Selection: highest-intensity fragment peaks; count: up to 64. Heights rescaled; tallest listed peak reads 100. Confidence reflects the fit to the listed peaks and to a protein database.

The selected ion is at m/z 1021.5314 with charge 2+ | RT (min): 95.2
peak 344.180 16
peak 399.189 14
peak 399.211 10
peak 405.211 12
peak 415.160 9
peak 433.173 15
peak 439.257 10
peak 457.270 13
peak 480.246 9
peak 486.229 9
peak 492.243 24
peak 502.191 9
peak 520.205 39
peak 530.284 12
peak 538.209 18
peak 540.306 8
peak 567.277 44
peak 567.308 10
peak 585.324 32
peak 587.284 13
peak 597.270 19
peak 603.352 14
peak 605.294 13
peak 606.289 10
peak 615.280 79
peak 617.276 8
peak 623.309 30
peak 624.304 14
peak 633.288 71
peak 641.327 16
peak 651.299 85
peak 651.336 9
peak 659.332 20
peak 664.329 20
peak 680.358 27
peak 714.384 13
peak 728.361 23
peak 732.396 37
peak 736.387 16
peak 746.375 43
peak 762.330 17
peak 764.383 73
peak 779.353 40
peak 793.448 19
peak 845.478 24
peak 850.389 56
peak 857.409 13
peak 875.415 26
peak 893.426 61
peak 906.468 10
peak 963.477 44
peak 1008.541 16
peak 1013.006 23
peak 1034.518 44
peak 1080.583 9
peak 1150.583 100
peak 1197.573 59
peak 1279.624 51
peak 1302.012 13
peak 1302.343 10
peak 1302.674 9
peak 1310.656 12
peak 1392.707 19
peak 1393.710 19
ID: LETLQFLYALADTASTER (secure, 99%)
Modifications: none
Formula: C91H144N22O31
Share of listed intensity explained: 31%
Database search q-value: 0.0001
Observed mass: 2041.048 Da
Assigned peaks:
405.211  y3
492.243  y4
664.329  y6
779.353  y7
850.389  y8
963.477  y9
1034.518  y10
1197.573  y11
1310.656  y12
344.180  b3
457.270  b4
585.324  b5
732.396  b6
845.478  b7
1008.541  b8
762.330  y7-NH3
439.257  b4-H2O
567.308  b5-H2O
714.384  b6-H2O
1013.006  precursor-NH3(2+)

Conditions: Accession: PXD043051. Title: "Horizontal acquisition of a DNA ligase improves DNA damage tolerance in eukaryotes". Origin (species): Adineta vaga. Conditions of this sample: material: whole animal soluble protein extract. The enzyme used for digestion was trypsin. Instrument = timsTOF Pro.